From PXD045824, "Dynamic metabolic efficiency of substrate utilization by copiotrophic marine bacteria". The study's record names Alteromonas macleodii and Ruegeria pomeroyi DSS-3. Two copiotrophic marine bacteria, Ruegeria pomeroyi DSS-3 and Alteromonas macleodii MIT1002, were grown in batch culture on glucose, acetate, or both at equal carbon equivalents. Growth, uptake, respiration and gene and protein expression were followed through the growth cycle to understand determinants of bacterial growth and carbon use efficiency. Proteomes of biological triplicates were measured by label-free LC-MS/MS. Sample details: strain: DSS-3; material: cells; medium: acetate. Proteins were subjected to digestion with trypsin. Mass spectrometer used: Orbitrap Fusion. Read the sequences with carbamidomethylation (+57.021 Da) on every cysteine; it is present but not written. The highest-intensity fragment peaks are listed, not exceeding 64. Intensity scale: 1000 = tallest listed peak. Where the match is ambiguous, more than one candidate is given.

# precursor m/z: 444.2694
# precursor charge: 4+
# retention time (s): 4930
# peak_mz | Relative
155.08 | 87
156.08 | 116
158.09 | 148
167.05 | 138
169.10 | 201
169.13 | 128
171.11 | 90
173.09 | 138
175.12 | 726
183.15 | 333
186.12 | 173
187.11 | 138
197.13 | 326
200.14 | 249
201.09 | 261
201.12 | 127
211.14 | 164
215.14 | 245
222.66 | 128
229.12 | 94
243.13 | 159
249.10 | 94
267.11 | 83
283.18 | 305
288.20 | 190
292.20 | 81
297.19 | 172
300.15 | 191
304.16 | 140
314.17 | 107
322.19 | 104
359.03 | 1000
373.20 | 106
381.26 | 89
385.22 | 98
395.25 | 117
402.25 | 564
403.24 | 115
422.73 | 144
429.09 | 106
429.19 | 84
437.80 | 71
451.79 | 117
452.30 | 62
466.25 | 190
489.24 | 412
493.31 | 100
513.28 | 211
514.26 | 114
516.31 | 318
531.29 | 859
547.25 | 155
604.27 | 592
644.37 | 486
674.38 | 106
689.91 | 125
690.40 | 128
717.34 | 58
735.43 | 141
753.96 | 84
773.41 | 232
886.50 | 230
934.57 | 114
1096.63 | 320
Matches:
  VPAKPGKPILEIENLR (0.99)
Modified residues: none
Monoisotopic mass: 1773.0513 Da
Explained intensity: 42%
Bonds covered: 12 of 15
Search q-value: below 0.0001
Neutral mass: 1773.048 Da
Order not shown by the fragments: V1-P2, G6-K7, P8-I9
Assignments: 531.29 y_4, 175.12 y_1, 402.25 y_3, 644.37 y_5, 197.13 b_2, 1096.63 y_9, 283.18 KPG internal, 773.41 y_6, 886.50 y_7, 513.28 y_4-H2O, 288.20 y_2, 297.19 PAK internal, 158.09 y_1-NH3, 169.13 a_2, 690.40 y_12++ isotope, 689.91 y_12++, 514.26 y_4-NH3, 493.31 b_5, 385.22 y_3-NH3, 753.96 y_13++